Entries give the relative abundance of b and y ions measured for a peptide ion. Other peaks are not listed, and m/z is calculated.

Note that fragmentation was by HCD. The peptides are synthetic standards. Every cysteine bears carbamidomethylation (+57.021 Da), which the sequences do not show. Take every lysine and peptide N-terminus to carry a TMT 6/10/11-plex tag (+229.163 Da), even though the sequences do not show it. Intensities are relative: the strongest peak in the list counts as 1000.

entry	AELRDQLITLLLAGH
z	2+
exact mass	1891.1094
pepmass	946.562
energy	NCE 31
Peak: 156.077 / 650 [y1]
Peak: 213.098 / 550 [y2]
Peak: 284.135 / 430 [y3]
Peak: 301.207 / 20 [b1]
Peak: 397.219 / 220 [y4]
Peak: 430.250 / 70 [b2]
Peak: 510.303 / 140 [y5]
Peak: 584.848 / 20 [b8++]
Peak: 623.388 / 70 [y6]
Peak: 635.372 / 140 [b9++]
Peak: 691.914 / 520 [b10++]
Peak: 724.435 / 80 [y7]
Peak: 731.941 / 20 [y13++]
Peak: 748.456 / 1000 [b11++]
Peak: 804.998 / 700 [b12++]
Peak: 814.462 / 90 [b5]
Peak: 837.519 / 20 [y8]
Peak: 840.516 / 510 [b13++]
Peak: 869.027 / 480 [b14++]
Peak: 942.521 / 40 [b6]
Peak: 1055.605 / 40 [b7]
Peak: 1078.662 / 20 [y10]
Peak: 1168.689 / 100 [b8]
Peak: 1269.736 / 40 [b9]
Peak: 1382.820 / 100 [b10]
Peak: 1462.874 / 20 [y13]
Peak: 1495.905 / 170 [b11]
Peak: 1608.989 / 140 [b12]
Peak: 1680.026 / 140 [b13]
Peak: 1737.047 / 200 [b14]

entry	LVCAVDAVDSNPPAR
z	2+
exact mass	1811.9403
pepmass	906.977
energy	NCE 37
Peak: 175.119 / 230 [y1]
Peak: 246.156 / 10 [y2]
Peak: 343.209 / 50 [y3]
Peak: 343.254 / 910 [b1]
Peak: 440.262 / 640 [y4]
Peak: 442.323 / 450 [b2]
Peak: 554.305 / 80 [y5]
Peak: 602.353 / 320 [b3]
Peak: 641.337 / 1000 [y6]
Peak: 673.390 / 300 [b4]
Peak: 756.363 / 80 [y7]
Peak: 772.459 / 160 [b5]
Peak: 855.432 / 50 [y8]
Peak: 887.486 / 360 [b6]
Peak: 926.469 / 500 [y9]
Peak: 958.523 / 170 [b7]
Peak: 1041.496 / 130 [y10]
Peak: 1057.591 / 80 [b8]
Peak: 1140.564 / 80 [y11]
Peak: 1172.618 / 140 [b9]
Peak: 1211.601 / 100 [y12]
Peak: 1259.650 / 30 [b10]
Peak: 1371.632 / 180 [y13]
Peak: 1373.693 / 70 [b11]
Peak: 1470.701 / 160 [y14]
Peak: 1638.836 / 20 [b14]

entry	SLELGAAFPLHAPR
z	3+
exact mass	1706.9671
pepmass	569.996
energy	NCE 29
Peak: 175.119 / 10 [y1]
Peak: 240.638 / 120 [y4++]
Peak: 272.172 / 50 [y2]
Peak: 297.180 / 30 [y5++]
Peak: 343.209 / 100 [y3]
Peak: 345.706 / 410 [y6++]
Peak: 419.240 / 170 [y7++]
Peak: 430.286 / 30 [b2]
Peak: 454.759 / 30 [y8++]
Peak: 480.268 / 200 [y4]
Peak: 490.277 / 20 [y9++]
Peak: 518.788 / 20 [y10++]
Peak: 559.329 / 160 [b3]
Peak: 593.352 / 110 [y5]
Peak: 672.413 / 70 [b4]
Peak: 683.390 / 30 [b11++]
Peak: 690.405 / 1000 [y6]
Peak: 718.909 / 20 [b12++]
Peak: 729.434 / 320 [b5]
Peak: 800.472 / 350 [b6]
Peak: 837.473 / 170 [y7]
Peak: 871.509 / 650 [b7]
Peak: 908.510 / 90 [y8]
Peak: 979.547 / 20 [y9]
Peak: 1018.577 / 210 [b8]
Peak: 1036.569 / 40 [y10]
Peak: 1228.714 / 20 [b10]

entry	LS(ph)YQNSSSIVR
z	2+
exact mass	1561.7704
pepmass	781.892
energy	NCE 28
Peak: 175.119 / 1000 [y1]
Peak: 274.187 / 160 [y2]
Peak: 343.254 / 850 [b1]
Peak: 387.271 / 90 [y3]
Peak: 474.303 / 110 [y4]
Peak: 510.253 / 160 [b2]
Peak: 561.336 / 90 [y5]
Peak: 648.367 / 120 [y6]
Peak: 673.316 / 30 [b3]
Peak: 762.410 / 190 [y7]
Peak: 801.375 / 90 [b4]
Peak: 890.469 / 180 [y8]
Peak: 915.417 / 40 [b5]
Peak: 1053.532 / 440 [y9]
Peak: 1220.531 / 60 [y10]
Peak: 1388.666 / 50 [b10]

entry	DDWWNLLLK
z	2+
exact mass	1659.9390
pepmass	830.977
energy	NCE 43
Peak: 345.197 / 230 [b1]
Peak: 376.276 / 280 [y1]
Peak: 460.224 / 1000 [b2]
Peak: 489.360 / 180 [y2]
Peak: 602.444 / 100 [y3]
Peak: 646.303 / 250 [b3]
Peak: 715.528 / 40 [y4]
Peak: 829.571 / 40 [y5]
Peak: 832.383 / 110 [b4]
Peak: 946.426 / 250 [b5]
Peak: 1015.650 / 10 [y6]
Peak: 1059.510 / 70 [b6]
Peak: 1172.594 / 20 [b7]

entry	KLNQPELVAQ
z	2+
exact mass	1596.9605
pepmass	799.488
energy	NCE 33
Peak: 147.076 / 20 [y1]
Peak: 218.114 / 20 [y2]
Peak: 520.337 / 20 [b5++]
Peak: 584.858 / 740 [b6++]
Peak: 587.428 / 30 [b1]
Peak: 641.400 / 1000 [b7++]
Peak: 656.361 / 10 [y6]
Peak: 690.934 / 720 [b8++]
Peak: 700.512 / 10 [b2]
Peak: 726.453 / 380 [b9++]
Peak: 814.555 / 30 [b3]
Peak: 942.614 / 80 [b4]
Peak: 1168.709 / 30 [b6]
Peak: 1281.793 / 20 [b7]

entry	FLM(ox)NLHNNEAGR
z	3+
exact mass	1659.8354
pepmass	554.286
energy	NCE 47
Peak: 175.119 / 420 [y1]
Peak: 232.140 / 140 [y2]
Peak: 303.178 / 470 [y3]
Peak: 377.239 / 1000 [b1]
Peak: 399.186 / 150 [y7++]
Peak: 432.220 / 110 [y4]
Peak: 490.323 / 870 [b2]
Peak: 546.263 / 220 [y5]
Peak: 637.358 / 150 [b3]
Peak: 660.306 / 420 [y6]
Peak: 751.401 / 90 [b4]
Peak: 797.365 / 150 [y7]
Peak: 864.485 / 10 [b5]
Peak: 910.449 / 20 [y8]
Peak: 1024.492 / 10 [y9]

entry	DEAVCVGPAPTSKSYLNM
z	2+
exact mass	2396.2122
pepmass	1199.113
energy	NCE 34
Peak: 345.197 / 590 [b1]
Peak: 474.240 / 540 [b2]
Peak: 545.277 / 860 [b3]
Peak: 644.345 / 890 [b4]
Peak: 804.376 / 1000 [b5]
Peak: 885.977 / 230 [b13++]
Peak: 903.444 / 740 [b6]
Peak: 929.493 / 250 [b14++]
Peak: 960.466 / 540 [b7]
Peak: 984.539 / 70 [y6]
Peak: 1011.024 / 370 [b15++]
Peak: 1067.566 / 250 [b16++]
Peak: 1071.571 / 100 [y7]
Peak: 1124.588 / 290 [b17++]
Peak: 1128.556 / 280 [b9]
Peak: 1269.671 / 660 [y9]
Peak: 1437.761 / 200 [y11]
Peak: 1494.782 / 470 [y12]

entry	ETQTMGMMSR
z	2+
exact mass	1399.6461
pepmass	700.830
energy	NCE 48
Peak: 175.119 / 1000 [y1]
Peak: 262.151 / 140 [y2]
Peak: 359.213 / 550 [b1]
Peak: 393.191 / 70 [y3]
Peak: 460.260 / 330 [b2]
Peak: 581.253 / 150 [y5]
Peak: 588.319 / 450 [b3]
Peak: 689.367 / 590 [b4]
Peak: 712.294 / 90 [y6]
Peak: 813.342 / 60 [y7]
Peak: 820.407 / 200 [b5]
Peak: 877.429 / 590 [b6]
Peak: 1008.469 / 60 [b7]
Peak: 1042.448 / 140 [y9]

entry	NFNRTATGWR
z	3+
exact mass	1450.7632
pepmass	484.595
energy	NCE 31
Peak: 175.119 / 979 [y1]
Peak: 260.137 / 32 [y4++]
Peak: 344.213 / 323 [b1]
Peak: 361.198 / 65 [y2]
Peak: 381.216 / 688 [b4++]
Peak: 418.220 / 344 [y3]
Peak: 424.230 / 86 [y7++]
Peak: 431.740 / 108 [b5++]
Peak: 467.259 / 215 [b6++]
Peak: 481.252 / 97 [y8++]
Peak: 491.282 / 398 [b2]
Peak: 517.783 / 183 [b7++]
Peak: 519.267 / 688 [y4]
Peak: 546.293 / 989 [b8++]
Peak: 554.786 / 172 [y9++]
Peak: 590.305 / 753 [y5]
Peak: 605.324 / 226 [b3]
Peak: 639.333 / 1000 [b9++]
Peak: 691.352 / 860 [y6]
Peak: 1091.579 / 129 [b8]

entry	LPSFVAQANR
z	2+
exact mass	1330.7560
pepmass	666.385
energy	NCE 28
Peak: 175.119 / 80 [y1]
Peak: 289.162 / 10 [y2]
Peak: 343.254 / 1000 [b1]
Peak: 360.199 / 10 [y3]
Peak: 440.307 / 10 [b2]
Peak: 488.258 / 20 [y4]
Peak: 495.262 / 40 [y9++]
Peak: 527.339 / 10 [b3]
Peak: 559.295 / 30 [y5]
Peak: 658.363 / 110 [y6]
Peak: 674.407 / 40 [b4]
Peak: 773.476 / 50 [b5]
Peak: 805.432 / 10 [y7]
Peak: 844.513 / 30 [b6]
Peak: 892.464 / 20 [y8]
Peak: 989.516 / 650 [y9]
Peak: 1043.609 / 20 [b8]
Peak: 1157.652 / 30 [b9]